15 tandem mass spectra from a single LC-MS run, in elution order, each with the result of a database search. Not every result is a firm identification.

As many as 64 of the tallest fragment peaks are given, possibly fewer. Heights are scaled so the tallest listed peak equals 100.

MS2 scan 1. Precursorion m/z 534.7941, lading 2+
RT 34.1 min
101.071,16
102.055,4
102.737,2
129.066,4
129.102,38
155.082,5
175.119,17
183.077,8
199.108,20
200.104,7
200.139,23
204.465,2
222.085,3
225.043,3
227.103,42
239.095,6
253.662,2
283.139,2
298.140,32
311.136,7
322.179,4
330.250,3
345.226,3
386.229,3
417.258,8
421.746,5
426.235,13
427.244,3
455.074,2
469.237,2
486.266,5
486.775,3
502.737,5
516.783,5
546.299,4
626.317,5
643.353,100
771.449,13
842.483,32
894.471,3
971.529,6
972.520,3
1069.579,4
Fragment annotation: [(102.055, "immonium E"), (175.119, "y1"), (199.108, "a2"), (200.139, "internal AK"), (227.103, "b2"), (298.140, "b3"), (322.179, "y6^2"), (386.229, "y7^2"), (417.258, "y4"), (421.746, "y8^2"), (426.235, "b4"), (469.237, "internal PEGGK"), (486.266, "y9^2"), (546.299, "y5"), (643.353, "y6"), (771.449, "y7"), (842.483, "y8"), (894.471, "b9"), (971.529, "y9")]
Rank 1: PEAKPEGGKR
Match confidence: very strong, 99%
Elemental formula: C45H77N15O15 | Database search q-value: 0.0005 | Residues the ladder does not order: G7-K9

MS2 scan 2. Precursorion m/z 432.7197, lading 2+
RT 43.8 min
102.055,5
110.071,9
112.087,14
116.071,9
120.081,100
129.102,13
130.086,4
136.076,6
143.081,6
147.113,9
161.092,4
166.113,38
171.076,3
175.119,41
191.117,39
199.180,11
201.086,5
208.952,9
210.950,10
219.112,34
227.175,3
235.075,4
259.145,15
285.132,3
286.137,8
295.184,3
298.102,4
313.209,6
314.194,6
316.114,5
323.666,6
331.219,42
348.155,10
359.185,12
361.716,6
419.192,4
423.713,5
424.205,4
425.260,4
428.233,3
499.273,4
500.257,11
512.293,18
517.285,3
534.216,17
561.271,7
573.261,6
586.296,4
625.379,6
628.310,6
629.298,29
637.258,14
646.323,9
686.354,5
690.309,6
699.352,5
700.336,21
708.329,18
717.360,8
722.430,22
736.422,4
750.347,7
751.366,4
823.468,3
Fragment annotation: [(102.055, "immonium E"), (112.087, "immonium R-17"), (120.081, "immonium F"), (175.119, "y1"), (191.117, "a2"), (201.086, "internal AE"), (219.112, "b2"), (259.145, "y4^2"), (298.102, "internal EAD-18"), (313.209, "y2-18"), (314.194, "y2-17"), (316.114, "internal EAD"), (323.666, "y5^2"), (331.219, "y2"), (348.155, "b3"), (359.185, "y6^2"), (419.192, "b4"), (423.713, "precursor-18^2"), (424.205, "precursor-17^2"), (428.233, "y3-18"), (499.273, "y4-18"), (500.257, "y4-17"), (517.285, "y4"), (534.216, "b5"), (628.310, "y5-18"), (629.298, "y5-17"), (646.323, "y5"), (690.309, "b6"), (699.352, "y6-18"), (700.336, "y6-17"), (717.360, "y6")]
Rank 1: FAEADRR
Match confidence: very strong, 99%
Elemental formula: C36H57N13O12 | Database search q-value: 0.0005 | Residues the ladder does not order: none

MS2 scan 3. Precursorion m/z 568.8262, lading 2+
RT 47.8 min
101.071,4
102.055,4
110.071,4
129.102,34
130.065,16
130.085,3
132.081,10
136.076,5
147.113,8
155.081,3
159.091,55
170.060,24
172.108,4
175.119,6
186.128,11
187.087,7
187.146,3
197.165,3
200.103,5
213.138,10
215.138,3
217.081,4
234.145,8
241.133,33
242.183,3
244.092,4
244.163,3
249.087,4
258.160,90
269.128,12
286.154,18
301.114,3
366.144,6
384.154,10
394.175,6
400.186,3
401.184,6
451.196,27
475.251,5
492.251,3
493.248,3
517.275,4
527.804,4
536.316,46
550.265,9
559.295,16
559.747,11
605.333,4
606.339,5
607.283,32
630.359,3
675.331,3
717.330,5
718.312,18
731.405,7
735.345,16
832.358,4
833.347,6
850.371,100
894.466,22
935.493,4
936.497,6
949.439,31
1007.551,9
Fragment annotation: [(102.055, "immonium E"), (136.076, "immonium Y"), (175.119, "y1"), (242.183, "b2"), (517.275, "y5"), (630.359, "y6"), (731.405, "y7"), (894.466, "y8"), (1007.551, "y9")]
Rank 1: KIYTIAEAAR with an M+1 precursor
Match confidence: strong, 90%
Elemental formula: C51H86N14O15 | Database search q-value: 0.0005 | Residues the ladder does not order: A6-A9

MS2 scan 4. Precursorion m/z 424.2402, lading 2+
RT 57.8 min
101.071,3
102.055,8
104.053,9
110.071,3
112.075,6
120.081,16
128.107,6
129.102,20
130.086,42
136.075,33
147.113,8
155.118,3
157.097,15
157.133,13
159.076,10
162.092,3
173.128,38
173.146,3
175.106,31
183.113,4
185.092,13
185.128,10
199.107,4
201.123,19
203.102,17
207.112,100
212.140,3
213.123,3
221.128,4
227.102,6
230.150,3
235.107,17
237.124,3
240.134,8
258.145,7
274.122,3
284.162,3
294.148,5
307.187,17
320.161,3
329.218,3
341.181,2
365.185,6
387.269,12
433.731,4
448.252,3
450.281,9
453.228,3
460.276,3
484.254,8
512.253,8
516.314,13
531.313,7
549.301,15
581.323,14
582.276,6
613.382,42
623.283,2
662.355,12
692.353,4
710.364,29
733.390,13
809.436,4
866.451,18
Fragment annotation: [(102.055, "immonium E"), (104.053, "immonium M"), (129.102, "y1-18"), (130.086, "y1-17"), (147.113, "y1"), (157.133, "a2"), (185.128, "b2"), (258.145, "y2-18"), (460.276, "y4"), (531.313, "y5"), (662.355, "y6"), (733.390, "y7")]
Rank 1: IAMAALEK with an M+1 precursor
Match confidence: very strong, 99%
Elemental formula: C37H67N9O11S | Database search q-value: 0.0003 | Residues the ladder does not order: A5-E7

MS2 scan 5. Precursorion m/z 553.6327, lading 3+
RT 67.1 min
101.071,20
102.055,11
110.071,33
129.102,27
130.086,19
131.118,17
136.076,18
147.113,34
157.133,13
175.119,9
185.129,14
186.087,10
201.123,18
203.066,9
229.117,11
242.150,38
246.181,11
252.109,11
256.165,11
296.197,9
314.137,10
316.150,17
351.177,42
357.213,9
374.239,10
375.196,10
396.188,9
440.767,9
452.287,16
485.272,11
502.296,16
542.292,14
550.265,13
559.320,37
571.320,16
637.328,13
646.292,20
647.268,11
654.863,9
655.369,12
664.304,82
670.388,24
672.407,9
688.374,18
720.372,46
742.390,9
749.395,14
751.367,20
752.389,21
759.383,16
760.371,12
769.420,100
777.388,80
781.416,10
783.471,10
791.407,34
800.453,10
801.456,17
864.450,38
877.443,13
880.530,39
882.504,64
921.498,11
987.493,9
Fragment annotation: [(101.071, "immonium Q"), (102.055, "immonium E"), (110.071, "immonium H"), (129.102, "y1-18"), (130.086, "y1-17"), (147.113, "y1"), (186.087, "internal GQ"), (246.181, "y2"), (252.109, "internal NH"), (314.137, "internal PSE"), (351.177, "b3"), (357.213, "y3-17"), (374.239, "y3"), (396.188, "internal N[-17.0265]IGQ"), (485.272, "y4-17"), (502.296, "y4"), (542.292, "y5-17"), (559.320, "y5"), (646.292, "b6-18"), (654.863, "y12^2"), (655.369, "y12^2 M+1"), (664.304, "b6"), (672.407, "y6"), (749.395, "a7"), (752.389, "y7-17"), (759.383, "b7-18"), (769.420, "y7"), (777.388, "b7"), (882.504, "y8"), (987.493, "b9")]
Rank 1: VNHPSEILN[-17.0265]IGQQVK
Match confidence: moderate, 75%

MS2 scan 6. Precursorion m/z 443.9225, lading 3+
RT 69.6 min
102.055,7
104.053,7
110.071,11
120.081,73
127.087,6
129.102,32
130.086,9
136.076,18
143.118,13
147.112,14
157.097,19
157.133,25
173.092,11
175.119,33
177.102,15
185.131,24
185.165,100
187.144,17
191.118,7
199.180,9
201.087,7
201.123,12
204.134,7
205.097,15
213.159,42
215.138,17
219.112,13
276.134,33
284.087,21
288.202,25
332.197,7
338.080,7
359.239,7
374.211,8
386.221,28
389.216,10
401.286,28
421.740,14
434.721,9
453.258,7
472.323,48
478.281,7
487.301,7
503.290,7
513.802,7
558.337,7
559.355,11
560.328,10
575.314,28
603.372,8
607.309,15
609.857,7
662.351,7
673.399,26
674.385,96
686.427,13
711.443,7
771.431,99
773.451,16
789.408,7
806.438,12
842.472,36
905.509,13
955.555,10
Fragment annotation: [(120.081, "immonium F"), (129.102, "a2"), (130.086, "y1-17"), (147.112, "y1"), (157.097, "b2"), (204.134, "y2"), (276.134, "internal GFA"), (332.197, "internal FAL"), (386.221, "y7^2"), (389.216, "internal GFAL"), (421.740, "y8^2"), (478.281, "y9^2"), (513.802, "y10^2"), (559.355, "y5"), (674.385, "y6"), (771.431, "y7"), (842.472, "y8"), (955.555, "y9")]
Rank 1: VGFALAPDK[+57.0215]GLGK
Match confidence: moderate, 70%

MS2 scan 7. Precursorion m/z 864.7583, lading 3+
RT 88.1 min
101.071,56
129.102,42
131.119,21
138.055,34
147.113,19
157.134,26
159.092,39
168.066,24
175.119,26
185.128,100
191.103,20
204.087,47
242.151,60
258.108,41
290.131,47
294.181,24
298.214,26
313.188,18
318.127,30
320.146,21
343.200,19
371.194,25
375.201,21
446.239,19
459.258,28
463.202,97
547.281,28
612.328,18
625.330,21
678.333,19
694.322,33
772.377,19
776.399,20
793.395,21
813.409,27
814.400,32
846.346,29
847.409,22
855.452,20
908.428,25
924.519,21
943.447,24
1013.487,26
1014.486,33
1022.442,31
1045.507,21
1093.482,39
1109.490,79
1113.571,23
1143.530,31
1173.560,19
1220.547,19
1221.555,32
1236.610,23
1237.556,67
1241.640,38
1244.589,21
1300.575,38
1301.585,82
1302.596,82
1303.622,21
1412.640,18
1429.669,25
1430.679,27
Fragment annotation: [(101.071, "immonium Q"), (159.092, "immonium W"), (175.119, "y1"), (290.131, "a2"), (318.127, "b2"), (371.194, "internal EQI"), (375.201, "y3"), (446.239, "y4"), (547.281, "y5"), (612.328, "b11-18^2"), (694.322, "y6"), (776.399, "b14-18^2"), (793.395, "y7"), (908.428, "y8"), (1014.486, "b18-17^2"), (1022.442, "y9"), (1109.490, "y10"), (1113.571, "b10"), (1173.560, "y11-64"), (1237.556, "y11"), (1241.640, "b11")]
Rank 1: WMSLVKPAAEQIQSNDVM[+15.9949]TAAER with an M+1 precursor
Match confidence: very strong, 99%
Elemental formula: C110H179N31O37S2 | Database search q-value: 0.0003 | Residues the ladder does not order: W1-M2, S3-E10, A21-E22

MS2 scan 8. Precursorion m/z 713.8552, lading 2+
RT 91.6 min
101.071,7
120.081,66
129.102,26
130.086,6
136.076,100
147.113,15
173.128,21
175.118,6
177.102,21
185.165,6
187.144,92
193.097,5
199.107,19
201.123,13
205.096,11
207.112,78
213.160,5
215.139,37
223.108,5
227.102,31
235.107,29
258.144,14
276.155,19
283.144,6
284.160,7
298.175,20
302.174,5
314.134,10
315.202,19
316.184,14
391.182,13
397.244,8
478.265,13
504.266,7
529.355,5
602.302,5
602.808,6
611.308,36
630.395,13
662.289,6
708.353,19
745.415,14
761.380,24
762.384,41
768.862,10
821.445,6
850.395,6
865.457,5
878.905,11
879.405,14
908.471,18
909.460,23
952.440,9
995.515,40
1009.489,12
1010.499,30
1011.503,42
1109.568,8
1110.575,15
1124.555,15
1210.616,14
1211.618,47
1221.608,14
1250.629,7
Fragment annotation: [(120.081, "immonium F"), (136.076, "immonium Y"), (175.118, "y1"), (177.102, "a2"), (205.096, "b2"), (314.134, "internal PES"), (602.302, "y11-18^2"), (602.808, "y11-18^2 M+1"), (611.308, "y11^2"), (630.395, "y6"), (745.415, "y7"), (908.471, "y8"), (995.515, "y9"), (1124.555, "y10"), (1221.608, "y11")]
Rank 1: GFPESYDTGAILR with an M+1 precursor
Match confidence: very strong, 99%
Elemental formula: C64H96N16O21 | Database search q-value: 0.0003 | Residues the ladder does not order: G1-F2, T8-L12

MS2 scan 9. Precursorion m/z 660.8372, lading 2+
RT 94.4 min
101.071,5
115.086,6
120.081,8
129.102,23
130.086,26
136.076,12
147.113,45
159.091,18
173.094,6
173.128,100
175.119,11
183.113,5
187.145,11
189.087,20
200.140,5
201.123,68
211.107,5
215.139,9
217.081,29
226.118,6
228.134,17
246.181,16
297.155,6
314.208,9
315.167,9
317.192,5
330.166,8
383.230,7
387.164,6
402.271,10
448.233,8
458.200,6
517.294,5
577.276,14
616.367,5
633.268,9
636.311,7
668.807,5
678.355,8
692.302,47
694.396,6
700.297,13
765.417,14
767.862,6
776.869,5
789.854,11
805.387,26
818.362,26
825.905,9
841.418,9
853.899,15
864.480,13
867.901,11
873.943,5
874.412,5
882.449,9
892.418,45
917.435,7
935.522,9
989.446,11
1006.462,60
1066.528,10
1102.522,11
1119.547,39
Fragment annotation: [(173.128, "a2"), (175.119, "y1"), (183.113, "b2-18"), (200.140, "internal LN-28"), (201.123, "b2"), (228.134, "internal LN"), (297.155, "internal LNS-18"), (314.208, "b3"), (315.167, "internal LNS"), (317.192, "y3"), (448.233, "y4"), (577.276, "y5"), (692.302, "y6"), (805.387, "y7"), (874.412, "y8-18"), (892.418, "y8"), (1006.462, "y9"), (1102.522, "y10-17"), (1119.547, "y10")]
Rank 1: SILNSIDEMAAR with an M+1 precursor
Match confidence: very strong, 99%
Elemental formula: C54H94N16O20S | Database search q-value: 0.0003 | Residues the ladder does not order: S1-I2

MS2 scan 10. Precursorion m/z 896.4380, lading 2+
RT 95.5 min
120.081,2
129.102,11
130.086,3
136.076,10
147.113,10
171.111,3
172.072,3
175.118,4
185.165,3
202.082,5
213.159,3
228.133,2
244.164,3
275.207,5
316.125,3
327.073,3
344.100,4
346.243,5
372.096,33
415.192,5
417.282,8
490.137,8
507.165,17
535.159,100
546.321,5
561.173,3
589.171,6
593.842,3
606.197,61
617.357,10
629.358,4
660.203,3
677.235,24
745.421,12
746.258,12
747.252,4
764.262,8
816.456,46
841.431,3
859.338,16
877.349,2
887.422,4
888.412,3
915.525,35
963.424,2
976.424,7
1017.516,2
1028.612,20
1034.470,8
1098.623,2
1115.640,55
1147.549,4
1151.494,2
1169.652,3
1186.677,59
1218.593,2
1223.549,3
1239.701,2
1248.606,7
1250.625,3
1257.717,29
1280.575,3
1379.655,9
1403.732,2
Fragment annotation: [(129.102, "y1-18"), (130.086, "y1-17"), (136.076, "immonium Y"), (147.113, "y1"), (171.111, "internal VA"), (172.072, "internal GN"), (185.165, "internal LV-28"), (213.159, "internal LV"), (275.207, "y2"), (344.100, "a4"), (346.243, "y3"), (372.096, "b4"), (417.282, "y4"), (507.165, "a5"), (535.159, "b5"), (546.321, "y5"), (589.171, "b6-17"), (593.842, "y12^2"), (606.197, "b6"), (617.357, "y6"), (629.358, "y13^2"), (660.203, "b7-17"), (677.235, "b7"), (745.421, "y7"), (746.258, "b8-18"), (764.262, "b8"), (816.456, "y8"), (859.338, "b9-18"), (877.349, "b9"), (887.422, "precursor-18^2"), (915.525, "y9"), (976.424, "b10"), (1028.612, "y10"), (1098.623, "y11-17"), (1115.640, "y11"), (1169.652, "y12-17"), (1186.677, "y12"), (1239.701, "y13-18"), (1257.717, "y13")]
Rank 1: C[+39.9949]GGNYAASLVAQAEAAKK
Match confidence: moderate, 70%

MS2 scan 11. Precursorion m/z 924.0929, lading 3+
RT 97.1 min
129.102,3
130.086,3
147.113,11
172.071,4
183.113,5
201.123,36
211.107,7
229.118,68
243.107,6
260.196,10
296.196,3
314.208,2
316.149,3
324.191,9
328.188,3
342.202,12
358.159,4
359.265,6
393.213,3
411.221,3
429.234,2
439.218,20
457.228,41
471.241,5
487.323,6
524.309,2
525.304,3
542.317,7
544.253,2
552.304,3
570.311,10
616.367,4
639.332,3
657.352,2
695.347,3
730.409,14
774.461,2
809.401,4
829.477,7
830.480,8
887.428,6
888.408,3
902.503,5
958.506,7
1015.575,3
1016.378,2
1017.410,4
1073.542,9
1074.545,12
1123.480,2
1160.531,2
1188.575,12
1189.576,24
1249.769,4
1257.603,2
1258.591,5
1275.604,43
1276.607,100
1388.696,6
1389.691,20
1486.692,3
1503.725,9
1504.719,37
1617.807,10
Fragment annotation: no assignments
Rank 1: AHPTGDMGSIGMAGSPQQMIQTAVGGN[+0.9840]R
Match confidence: very weak, 15%
Also possible: GNALGLGFDAMNSNTFSDAPGQAHSYK, very weak, 10%; AHPTGDMGSIGMAGSPQQMIQ[+0.9840]TAVGGNR, very weak, 5%; AHPTGDMGSIGMAGSPQQ[+0.9840]MIQTAVGGNR, very weak, 5%

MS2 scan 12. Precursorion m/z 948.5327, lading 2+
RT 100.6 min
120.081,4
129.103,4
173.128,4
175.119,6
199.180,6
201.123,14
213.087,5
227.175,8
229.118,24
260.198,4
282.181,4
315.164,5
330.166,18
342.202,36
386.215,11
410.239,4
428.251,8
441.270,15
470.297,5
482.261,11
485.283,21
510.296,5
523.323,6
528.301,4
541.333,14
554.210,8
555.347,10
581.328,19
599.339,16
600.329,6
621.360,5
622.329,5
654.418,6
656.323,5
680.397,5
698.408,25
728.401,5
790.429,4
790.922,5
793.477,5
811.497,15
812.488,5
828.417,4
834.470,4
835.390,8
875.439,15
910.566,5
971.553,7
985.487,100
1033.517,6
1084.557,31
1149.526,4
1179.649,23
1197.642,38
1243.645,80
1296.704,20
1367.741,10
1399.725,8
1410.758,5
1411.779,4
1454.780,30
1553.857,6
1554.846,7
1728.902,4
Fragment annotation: [(175.119, "y1"), (199.180, "internal IL-28"), (201.123, "a2"), (227.175, "internal IL"), (229.118, "b2"), (342.202, "b3"), (386.215, "y3"), (441.270, "b4"), (485.283, "y4"), (510.296, "b5-18"), (528.301, "b5"), (581.328, "b6-18"), (599.339, "b6"), (680.397, "b7-18"), (698.408, "b7"), (728.401, "y6"), (793.477, "b8-18"), (811.497, "b8"), (910.566, "b9"), (985.487, "y8"), (1084.557, "y9"), (1197.642, "y10"), (1296.704, "y11"), (1367.741, "y12"), (1410.758, "b13"), (1454.780, "y13"), (1553.857, "y14")]
Rank 1: DILVSAVLVPC[+57.0215]KDVPNR with an M+1 precursor
Match confidence: very strong, 99%
Elemental formula: C83H143N23O25S | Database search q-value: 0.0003 | Residues the ladder does not order: D1-I2, P10-C11, K12-D13, P15-N16

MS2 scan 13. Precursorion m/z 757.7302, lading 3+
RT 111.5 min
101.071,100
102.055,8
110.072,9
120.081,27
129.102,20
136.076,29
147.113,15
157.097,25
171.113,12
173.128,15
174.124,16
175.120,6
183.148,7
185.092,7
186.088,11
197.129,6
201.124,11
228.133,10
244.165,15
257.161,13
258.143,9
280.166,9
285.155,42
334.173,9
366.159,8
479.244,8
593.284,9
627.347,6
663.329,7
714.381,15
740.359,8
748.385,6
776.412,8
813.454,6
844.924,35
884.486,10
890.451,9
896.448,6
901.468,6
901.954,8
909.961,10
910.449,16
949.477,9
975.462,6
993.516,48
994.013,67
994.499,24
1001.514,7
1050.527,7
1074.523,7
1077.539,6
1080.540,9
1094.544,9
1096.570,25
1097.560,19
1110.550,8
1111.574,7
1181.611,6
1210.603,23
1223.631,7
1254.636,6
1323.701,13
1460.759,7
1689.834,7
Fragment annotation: [(101.071, "immonium Q"), (110.072, "immonium H"), (120.081, "immonium F"), (129.102, "a2"), (136.076, "immonium Y"), (147.113, "y1"), (157.097, "b2"), (171.113, "internal AV"), (173.128, "internal SI-28"), (185.092, "internal PS"), (186.088, "internal GQ"), (201.124, "internal SI"), (228.133, "internal IN"), (257.161, "a3"), (285.155, "b3"), (334.173, "internal AVY"), (366.159, "internal PMH"), (479.244, "internal IPMH"), (593.284, "internal PMHIN"), (663.329, "internal PSIPMH"), (714.381, "y6"), (813.454, "y7"), (844.924, "y15^2"), (884.486, "y8"), (901.468, "y16^2"), (993.516, "y18^2"), (994.013, "y18^2 M+1"), (1077.539, "y20-17^2"), (1096.570, "y10"), (1210.603, "y11"), (1254.636, "b12-17"), (1323.701, "y12"), (1460.759, "y13")]
Rank 1: VGQPSIPMHINPDAVYSFGLK with an M+1 precursor
Match confidence: strong, 95%
Also possible: VGQPSIPMHLNPDAVYSFGLK with an M+1 precursor, very weak, 5%
The sequence fits with Ile and with Leu.
Elemental formula: C104H160N26O29S | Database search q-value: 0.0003 | Residues the ladder does not order: V1-G2, P4-S5, P7-M8, P12-D13, Y16-L20

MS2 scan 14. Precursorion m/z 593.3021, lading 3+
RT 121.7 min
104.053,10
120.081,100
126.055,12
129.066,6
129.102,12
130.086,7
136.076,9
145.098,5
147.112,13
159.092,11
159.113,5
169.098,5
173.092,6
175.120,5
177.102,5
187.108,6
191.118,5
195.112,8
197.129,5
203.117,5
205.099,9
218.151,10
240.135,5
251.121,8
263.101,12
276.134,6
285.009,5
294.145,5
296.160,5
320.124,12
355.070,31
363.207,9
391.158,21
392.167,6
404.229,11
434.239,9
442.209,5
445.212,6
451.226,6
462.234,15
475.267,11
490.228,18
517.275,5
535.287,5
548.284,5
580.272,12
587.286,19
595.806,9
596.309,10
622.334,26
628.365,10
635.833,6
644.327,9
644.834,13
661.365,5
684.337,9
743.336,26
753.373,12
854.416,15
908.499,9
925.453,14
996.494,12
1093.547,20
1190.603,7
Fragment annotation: [(104.053, "immonium M"), (120.081, "immonium F"), (129.066, "b2"), (129.102, "y1-18"), (130.086, "y1-17"), (145.098, "internal AT-28"), (147.112, "y1"), (159.092, "immonium W"), (169.098, "internal PA"), (173.092, "internal AT"), (177.102, "internal GF-28"), (195.112, "internal PP"), (197.129, "internal VP"), (205.099, "internal GF"), (218.151, "y2"), (240.135, "internal PAA"), (263.101, "internal FD"), (276.134, "b3"), (320.124, "internal GFD"), (391.158, "b4"), (404.229, "y3"), (434.239, "internal PPPAA"), (462.234, "a5"), (475.267, "y4"), (490.228, "b5"), (535.287, "internal PPPAAT"), (587.286, "b6"), (595.806, "y11^2"), (596.309, "y11^2 M+1"), (622.334, "y5"), (644.327, "y12^2"), (644.834, "y12^2 M+1"), (684.337, "b7"), (753.373, "y6"), (854.416, "y7"), (925.453, "y8"), (996.494, "y9"), (1093.547, "y10"), (1190.603, "y11")]
Rank 1: AGFDVPPPAATMFAWAK with an M+1 precursor
Match confidence: very strong, 99%
Elemental formula: C85H121N19O21S | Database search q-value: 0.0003 | Residues the ladder does not order: A1-G2

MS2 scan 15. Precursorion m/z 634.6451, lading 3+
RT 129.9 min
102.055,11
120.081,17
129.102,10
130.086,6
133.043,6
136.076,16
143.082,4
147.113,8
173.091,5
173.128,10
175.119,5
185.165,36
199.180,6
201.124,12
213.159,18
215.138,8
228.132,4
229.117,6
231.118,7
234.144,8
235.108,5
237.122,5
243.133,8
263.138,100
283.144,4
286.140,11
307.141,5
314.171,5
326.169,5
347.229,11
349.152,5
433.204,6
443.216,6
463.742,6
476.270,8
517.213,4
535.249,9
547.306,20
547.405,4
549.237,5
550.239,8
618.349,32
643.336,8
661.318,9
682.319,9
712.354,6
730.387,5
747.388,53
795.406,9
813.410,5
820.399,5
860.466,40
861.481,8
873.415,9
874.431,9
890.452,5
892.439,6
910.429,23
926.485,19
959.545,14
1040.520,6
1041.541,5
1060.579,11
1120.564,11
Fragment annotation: [(120.081, "immonium F"), (129.102, "y1-18"), (130.086, "y1-17"), (133.043, "immonium C(cam)"), (136.076, "immonium Y"), (147.113, "y1"), (286.140, "b3"), (307.141, "y2"), (433.204, "b4"), (535.249, "y4"), (682.319, "y5"), (795.406, "y6"), (910.429, "y7"), (1120.564, "y9")]
Rank 1: GDLFYANPLDLFDLC[+57.0215]K with an M+1 precursor
Match confidence: very strong, 98%
Elemental formula: C88H129N19O26S | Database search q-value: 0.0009 | Residues the ladder does not order: G1-L3, Y5-N7, P8-L9, D13-L14

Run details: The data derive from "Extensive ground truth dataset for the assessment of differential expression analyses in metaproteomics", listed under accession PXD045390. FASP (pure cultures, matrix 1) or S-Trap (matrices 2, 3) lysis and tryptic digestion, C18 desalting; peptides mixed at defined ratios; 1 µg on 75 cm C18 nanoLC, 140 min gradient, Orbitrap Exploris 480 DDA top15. The protease here was trypsin. Which instrument and fragmentation? Orbitrap Exploris 480 and HCD.